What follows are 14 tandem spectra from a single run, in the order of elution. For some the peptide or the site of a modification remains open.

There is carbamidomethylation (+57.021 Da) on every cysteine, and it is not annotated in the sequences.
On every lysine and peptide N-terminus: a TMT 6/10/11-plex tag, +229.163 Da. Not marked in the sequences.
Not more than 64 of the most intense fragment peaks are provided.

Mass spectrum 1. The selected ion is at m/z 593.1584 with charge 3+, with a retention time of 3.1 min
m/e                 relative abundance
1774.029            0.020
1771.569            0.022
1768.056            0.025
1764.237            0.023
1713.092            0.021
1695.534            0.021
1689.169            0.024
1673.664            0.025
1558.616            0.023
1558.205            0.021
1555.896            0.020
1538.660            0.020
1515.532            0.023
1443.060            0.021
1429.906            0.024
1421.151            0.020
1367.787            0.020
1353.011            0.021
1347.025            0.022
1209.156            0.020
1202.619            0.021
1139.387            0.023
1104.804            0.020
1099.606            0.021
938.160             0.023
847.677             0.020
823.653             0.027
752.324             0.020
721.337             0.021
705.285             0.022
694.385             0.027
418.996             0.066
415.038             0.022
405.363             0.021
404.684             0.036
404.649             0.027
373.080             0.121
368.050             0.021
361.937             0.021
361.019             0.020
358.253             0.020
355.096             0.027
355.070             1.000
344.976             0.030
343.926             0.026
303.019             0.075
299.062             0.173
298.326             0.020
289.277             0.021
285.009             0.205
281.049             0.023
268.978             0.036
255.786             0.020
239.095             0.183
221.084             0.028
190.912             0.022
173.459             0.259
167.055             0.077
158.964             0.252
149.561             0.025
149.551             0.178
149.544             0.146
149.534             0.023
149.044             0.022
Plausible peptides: no peptide assigned

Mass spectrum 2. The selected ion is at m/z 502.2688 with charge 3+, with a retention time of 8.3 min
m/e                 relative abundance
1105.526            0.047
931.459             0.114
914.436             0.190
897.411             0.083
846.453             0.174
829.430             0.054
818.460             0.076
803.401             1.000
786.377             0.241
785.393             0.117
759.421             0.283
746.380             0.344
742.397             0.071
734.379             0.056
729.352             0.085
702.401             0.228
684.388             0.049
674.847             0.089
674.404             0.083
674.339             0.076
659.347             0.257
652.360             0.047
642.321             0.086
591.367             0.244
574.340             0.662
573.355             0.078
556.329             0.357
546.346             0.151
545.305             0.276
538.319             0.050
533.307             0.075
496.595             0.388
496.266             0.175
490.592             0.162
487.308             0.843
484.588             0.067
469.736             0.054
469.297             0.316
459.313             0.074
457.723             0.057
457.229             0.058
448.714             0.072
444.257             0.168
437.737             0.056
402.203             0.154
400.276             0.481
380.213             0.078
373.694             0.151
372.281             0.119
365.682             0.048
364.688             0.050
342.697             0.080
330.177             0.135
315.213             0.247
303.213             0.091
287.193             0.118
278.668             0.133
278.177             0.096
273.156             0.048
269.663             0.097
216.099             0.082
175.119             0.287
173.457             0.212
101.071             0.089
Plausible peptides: no reliable match

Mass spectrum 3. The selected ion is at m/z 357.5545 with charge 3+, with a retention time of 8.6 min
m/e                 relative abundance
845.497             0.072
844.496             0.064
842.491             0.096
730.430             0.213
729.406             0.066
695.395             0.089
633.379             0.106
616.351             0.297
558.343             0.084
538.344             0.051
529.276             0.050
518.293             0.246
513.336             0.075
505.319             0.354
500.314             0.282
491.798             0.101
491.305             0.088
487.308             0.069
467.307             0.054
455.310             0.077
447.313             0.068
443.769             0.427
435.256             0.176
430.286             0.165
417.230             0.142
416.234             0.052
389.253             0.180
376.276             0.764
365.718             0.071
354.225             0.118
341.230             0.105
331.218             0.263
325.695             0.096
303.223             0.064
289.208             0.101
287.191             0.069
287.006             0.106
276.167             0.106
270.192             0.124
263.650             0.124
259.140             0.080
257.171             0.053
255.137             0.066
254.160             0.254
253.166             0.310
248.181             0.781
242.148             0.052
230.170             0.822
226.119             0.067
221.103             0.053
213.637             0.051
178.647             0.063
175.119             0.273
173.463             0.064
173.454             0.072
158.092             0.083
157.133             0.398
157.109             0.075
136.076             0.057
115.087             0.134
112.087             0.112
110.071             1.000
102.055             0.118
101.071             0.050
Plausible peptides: no confident match

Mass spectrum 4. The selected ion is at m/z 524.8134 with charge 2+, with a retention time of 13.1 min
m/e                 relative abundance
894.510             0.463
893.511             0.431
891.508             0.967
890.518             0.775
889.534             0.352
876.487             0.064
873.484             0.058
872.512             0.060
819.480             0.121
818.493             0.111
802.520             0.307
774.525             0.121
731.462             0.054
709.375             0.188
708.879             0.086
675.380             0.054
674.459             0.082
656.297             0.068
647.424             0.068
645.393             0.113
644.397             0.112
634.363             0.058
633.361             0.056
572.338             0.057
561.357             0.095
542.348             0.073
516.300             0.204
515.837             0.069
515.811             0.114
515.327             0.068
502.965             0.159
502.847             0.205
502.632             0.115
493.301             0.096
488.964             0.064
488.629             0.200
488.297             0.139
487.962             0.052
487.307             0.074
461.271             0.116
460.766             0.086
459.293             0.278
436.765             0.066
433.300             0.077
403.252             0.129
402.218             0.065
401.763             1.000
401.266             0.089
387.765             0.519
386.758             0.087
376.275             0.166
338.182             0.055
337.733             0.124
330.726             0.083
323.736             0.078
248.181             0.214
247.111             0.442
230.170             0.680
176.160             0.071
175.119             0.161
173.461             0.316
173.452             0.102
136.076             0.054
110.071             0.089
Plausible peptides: unidentified

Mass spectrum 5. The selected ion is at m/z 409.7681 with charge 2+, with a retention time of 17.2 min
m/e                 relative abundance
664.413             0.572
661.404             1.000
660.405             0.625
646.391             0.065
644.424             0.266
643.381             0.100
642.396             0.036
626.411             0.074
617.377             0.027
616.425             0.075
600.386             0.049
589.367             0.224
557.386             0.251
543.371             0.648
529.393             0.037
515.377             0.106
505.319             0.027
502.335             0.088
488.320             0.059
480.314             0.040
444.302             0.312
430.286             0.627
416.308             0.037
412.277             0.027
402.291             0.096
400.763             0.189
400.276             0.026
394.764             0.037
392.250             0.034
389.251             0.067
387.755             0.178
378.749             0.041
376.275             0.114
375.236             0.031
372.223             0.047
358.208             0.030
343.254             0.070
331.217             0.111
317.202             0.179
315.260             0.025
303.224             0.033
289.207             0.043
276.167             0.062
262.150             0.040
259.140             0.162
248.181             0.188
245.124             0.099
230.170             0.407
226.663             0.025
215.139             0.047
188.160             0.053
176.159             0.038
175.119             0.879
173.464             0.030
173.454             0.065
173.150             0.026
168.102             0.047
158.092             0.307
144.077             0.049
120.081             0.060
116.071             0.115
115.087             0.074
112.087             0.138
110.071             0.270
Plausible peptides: no reliable match

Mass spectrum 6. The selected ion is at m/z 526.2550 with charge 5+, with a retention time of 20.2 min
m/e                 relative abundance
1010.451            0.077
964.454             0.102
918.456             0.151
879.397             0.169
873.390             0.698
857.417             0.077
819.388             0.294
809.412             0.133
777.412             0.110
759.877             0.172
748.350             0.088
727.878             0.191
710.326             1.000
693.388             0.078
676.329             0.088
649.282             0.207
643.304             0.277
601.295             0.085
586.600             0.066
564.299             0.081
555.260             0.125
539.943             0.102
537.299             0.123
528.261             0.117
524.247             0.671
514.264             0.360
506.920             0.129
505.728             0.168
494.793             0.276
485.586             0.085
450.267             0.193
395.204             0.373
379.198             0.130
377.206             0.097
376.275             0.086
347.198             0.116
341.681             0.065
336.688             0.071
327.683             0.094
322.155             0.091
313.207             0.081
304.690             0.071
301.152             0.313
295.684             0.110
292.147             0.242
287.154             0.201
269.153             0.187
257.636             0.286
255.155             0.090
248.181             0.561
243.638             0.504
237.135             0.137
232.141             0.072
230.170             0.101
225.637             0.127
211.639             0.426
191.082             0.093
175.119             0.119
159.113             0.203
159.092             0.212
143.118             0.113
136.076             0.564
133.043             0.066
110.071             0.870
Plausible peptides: no confident match

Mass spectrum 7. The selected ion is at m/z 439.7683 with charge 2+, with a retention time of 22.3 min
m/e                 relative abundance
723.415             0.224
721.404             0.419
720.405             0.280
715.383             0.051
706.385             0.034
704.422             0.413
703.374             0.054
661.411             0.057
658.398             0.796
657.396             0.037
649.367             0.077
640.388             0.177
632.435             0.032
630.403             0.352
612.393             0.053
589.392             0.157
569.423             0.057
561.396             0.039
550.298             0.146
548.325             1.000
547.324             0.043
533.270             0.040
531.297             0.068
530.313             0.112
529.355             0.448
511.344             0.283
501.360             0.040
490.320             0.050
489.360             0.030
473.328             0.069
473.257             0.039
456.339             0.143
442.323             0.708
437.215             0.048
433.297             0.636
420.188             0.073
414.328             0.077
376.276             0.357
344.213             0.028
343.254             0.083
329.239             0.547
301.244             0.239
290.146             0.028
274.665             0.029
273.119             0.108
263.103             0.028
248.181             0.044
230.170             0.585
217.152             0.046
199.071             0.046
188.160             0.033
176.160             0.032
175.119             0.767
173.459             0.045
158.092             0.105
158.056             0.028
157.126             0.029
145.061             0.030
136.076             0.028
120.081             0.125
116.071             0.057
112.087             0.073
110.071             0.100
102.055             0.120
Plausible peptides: none found

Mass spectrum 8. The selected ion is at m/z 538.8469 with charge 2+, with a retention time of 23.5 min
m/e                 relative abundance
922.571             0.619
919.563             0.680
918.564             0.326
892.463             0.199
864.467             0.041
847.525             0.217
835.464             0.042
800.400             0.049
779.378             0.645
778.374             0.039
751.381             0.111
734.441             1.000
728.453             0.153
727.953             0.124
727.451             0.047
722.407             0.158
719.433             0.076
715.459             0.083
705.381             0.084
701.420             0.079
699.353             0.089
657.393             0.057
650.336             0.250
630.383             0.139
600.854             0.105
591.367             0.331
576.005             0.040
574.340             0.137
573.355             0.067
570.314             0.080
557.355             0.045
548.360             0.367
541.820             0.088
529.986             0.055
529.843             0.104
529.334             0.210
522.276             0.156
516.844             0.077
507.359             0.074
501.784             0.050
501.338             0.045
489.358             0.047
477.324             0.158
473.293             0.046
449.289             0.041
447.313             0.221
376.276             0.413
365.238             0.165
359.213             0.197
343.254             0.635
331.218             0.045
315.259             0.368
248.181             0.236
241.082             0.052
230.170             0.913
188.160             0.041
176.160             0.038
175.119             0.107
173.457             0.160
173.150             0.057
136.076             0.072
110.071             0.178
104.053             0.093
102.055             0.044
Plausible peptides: unknown

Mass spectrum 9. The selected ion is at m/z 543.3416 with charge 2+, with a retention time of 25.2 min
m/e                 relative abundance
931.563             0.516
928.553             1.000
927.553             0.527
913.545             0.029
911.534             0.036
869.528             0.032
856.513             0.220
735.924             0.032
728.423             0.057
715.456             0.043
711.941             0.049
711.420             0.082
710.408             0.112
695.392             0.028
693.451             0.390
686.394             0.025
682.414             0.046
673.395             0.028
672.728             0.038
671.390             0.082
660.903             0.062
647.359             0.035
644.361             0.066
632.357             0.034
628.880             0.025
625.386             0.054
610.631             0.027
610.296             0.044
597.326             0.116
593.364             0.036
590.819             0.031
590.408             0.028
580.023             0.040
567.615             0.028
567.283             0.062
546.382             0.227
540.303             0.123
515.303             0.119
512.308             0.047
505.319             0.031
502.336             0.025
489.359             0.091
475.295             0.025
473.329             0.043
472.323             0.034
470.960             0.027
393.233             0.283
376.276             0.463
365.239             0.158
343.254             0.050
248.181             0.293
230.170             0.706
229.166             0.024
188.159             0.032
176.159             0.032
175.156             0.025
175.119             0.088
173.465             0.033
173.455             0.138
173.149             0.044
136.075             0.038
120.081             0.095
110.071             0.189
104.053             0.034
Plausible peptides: unassigned

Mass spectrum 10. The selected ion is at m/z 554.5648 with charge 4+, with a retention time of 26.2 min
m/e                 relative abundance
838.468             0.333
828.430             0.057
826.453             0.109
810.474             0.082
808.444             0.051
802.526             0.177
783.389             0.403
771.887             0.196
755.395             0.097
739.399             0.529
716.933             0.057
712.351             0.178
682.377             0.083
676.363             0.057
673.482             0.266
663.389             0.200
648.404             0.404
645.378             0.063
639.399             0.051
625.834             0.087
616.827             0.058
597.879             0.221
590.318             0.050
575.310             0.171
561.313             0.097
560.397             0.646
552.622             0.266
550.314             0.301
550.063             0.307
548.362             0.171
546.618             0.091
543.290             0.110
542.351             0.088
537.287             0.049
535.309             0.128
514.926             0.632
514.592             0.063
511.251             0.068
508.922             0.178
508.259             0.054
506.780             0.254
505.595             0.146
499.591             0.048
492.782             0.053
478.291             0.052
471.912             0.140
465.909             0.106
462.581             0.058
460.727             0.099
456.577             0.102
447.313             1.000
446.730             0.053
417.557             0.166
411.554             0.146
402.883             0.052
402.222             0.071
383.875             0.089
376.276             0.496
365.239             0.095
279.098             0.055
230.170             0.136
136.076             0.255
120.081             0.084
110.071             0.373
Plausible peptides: no reliable match
Part of the spectrum fits: AAYFGVYDTAK (3+), giving y_1 at 376.276 | y_2 at 447.313 | b_3 at 535.309 | y_3 at 548.362 | y_4 at 663.389 | b_4 at 682.377 | b_5 at 739.399 | y_5 at 826.453 | b_6 at 838.468

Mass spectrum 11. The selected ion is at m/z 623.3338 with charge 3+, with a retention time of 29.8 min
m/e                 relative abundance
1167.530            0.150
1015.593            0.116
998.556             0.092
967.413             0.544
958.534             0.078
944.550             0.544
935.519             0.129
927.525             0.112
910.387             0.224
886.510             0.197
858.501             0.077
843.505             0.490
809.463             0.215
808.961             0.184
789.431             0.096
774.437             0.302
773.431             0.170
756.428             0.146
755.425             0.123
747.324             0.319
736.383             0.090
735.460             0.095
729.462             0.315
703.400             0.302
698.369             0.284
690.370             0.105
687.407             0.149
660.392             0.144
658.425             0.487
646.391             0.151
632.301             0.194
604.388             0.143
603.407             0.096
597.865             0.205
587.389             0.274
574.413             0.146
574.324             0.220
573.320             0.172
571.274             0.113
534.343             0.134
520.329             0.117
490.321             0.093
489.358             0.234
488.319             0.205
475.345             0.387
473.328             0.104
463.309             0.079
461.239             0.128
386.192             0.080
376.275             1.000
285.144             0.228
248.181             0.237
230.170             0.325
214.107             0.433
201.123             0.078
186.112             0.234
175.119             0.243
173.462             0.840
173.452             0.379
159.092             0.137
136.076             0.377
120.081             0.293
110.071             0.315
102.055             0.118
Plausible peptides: unassigned

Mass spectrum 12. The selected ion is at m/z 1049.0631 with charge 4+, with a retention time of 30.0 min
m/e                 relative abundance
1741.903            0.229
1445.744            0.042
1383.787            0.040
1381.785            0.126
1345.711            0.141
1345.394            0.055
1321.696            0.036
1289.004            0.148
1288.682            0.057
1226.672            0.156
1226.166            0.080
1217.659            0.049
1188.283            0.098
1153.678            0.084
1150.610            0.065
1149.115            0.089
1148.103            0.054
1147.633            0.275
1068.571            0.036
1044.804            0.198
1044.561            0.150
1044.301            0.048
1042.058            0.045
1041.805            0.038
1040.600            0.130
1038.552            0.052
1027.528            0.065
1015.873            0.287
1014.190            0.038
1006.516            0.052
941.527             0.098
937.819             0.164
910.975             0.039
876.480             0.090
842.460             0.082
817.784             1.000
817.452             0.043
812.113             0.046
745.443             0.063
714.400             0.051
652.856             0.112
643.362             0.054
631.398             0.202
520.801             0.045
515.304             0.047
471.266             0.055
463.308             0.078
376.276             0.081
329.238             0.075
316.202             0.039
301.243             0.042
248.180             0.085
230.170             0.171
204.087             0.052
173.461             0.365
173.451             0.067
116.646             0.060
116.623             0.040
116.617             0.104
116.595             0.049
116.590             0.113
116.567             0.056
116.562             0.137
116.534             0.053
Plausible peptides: unknown

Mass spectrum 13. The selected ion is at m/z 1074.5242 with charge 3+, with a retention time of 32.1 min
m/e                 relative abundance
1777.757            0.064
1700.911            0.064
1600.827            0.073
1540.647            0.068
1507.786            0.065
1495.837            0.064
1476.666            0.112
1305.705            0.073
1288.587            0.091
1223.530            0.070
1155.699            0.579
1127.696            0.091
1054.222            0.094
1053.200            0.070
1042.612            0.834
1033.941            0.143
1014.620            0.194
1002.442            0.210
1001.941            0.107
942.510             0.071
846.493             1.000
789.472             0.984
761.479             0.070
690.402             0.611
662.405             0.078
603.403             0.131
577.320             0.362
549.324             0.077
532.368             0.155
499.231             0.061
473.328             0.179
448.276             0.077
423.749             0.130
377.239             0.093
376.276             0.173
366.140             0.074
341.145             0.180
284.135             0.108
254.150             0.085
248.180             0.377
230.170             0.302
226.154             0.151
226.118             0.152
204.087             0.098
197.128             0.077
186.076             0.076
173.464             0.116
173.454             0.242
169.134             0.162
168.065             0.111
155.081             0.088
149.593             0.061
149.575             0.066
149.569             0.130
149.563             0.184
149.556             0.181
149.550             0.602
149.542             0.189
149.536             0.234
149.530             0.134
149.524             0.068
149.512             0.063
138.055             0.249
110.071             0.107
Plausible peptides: none found

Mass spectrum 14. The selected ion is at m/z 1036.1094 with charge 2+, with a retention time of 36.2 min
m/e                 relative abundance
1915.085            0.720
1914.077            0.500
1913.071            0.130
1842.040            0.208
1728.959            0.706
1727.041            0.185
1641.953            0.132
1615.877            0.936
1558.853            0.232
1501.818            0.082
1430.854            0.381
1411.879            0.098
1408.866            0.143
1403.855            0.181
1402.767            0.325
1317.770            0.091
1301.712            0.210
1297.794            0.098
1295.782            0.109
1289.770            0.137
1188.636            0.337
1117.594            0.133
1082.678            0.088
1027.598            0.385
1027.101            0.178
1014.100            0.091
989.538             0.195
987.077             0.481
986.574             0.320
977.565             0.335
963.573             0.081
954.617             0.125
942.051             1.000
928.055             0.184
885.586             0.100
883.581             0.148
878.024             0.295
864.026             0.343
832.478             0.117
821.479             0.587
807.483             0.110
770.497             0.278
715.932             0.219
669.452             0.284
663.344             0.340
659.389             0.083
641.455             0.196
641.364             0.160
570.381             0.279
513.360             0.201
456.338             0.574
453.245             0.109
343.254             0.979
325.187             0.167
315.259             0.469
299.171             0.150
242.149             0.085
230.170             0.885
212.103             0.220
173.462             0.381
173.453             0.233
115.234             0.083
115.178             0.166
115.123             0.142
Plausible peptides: not identified

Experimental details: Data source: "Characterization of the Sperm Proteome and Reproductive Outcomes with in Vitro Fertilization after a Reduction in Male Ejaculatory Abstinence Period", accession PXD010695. Material from Homo sapiens was analysed. Sample details: material: sperm from semen; clinical group: normal. Proteins were subjected to digestion with trypsin. Precursors were fragmented using HCD; instrument: Orbitrap Fusion.